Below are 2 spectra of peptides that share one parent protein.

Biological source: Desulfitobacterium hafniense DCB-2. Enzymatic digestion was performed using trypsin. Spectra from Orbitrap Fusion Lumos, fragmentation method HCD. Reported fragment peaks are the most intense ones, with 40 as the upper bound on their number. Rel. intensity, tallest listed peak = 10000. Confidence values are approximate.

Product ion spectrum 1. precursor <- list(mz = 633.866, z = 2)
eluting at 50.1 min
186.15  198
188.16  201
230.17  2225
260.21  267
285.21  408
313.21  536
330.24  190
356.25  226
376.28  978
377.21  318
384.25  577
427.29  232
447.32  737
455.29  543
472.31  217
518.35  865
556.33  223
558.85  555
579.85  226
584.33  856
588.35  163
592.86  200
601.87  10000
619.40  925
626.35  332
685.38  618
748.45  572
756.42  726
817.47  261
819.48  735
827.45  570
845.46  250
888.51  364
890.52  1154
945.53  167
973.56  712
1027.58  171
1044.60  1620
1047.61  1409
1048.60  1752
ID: [+229.1629]-M[+15.9949]AAETAAK[+229.1629]
Certainty: 99%
Competing matches: none
Matched peaks: 376.28 = y1, 447.32 = y2, 518.35 = y3, 619.40 = y4, 748.45 = y5, 819.48 = y6, 890.52 = y7, 377.21 = b1, 384.25 = b2-CH4SO, 455.29 = b3-CH4SO, 584.33 = b4-CH4SO, 685.38 = b5-CH4SO, 756.42 = b6-CH4SO, 827.45 = b7-CH4SO, 601.87 = prec-CH4SO++, 230.17 = intact tag

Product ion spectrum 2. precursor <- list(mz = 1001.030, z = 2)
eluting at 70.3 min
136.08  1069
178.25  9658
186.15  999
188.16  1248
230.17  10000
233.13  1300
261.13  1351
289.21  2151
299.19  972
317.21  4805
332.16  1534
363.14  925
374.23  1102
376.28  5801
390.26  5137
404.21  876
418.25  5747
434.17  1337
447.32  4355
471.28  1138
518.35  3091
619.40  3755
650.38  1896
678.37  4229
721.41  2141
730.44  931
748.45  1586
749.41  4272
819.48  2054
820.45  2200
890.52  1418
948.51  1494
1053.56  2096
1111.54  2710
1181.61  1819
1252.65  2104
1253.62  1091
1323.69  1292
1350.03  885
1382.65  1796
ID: [+229.1629]-STPYAAQM[+31.9898]AAETAAK[+229.1629]
Certainty: 90%
Competing matches: none
Matched peaks: 376.28 = y1, 447.32 = y2, 518.35 = y3, 619.40 = y4, 748.45 = y5, 819.48 = y6, 890.52 = y7, 1053.56 = y8, 1181.61 = y9, 1252.65 = y10, 1323.69 = y11, 317.21 = b1, 418.25 = b2, 678.37 = b4, 749.41 = b5, 820.45 = b6, 948.51 = b7, 1111.54 = b8, 1253.62 = b10, 1382.65 = b11, 730.44 = y5-H2O, 289.21 = a1, 390.26 = a2, 650.38 = a4, 721.41 = a5, 233.13 = int PY-CO, 261.13 = int PY, 332.16 = int PYA, 363.14 = int AQM[+31.9898], 434.17 = int AAQM[+31.9898], 136.08 = imm(Y), 230.17 = intact tag

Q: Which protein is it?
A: Small ribosomal subunit protein uS11 (rpsK, B8G1Z2).

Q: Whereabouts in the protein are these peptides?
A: STPYAAQMAAETAAK (58-72), MAAETAAK (65-72).

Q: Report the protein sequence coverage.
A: Sequence coverage is 12% (15 of 129 residues).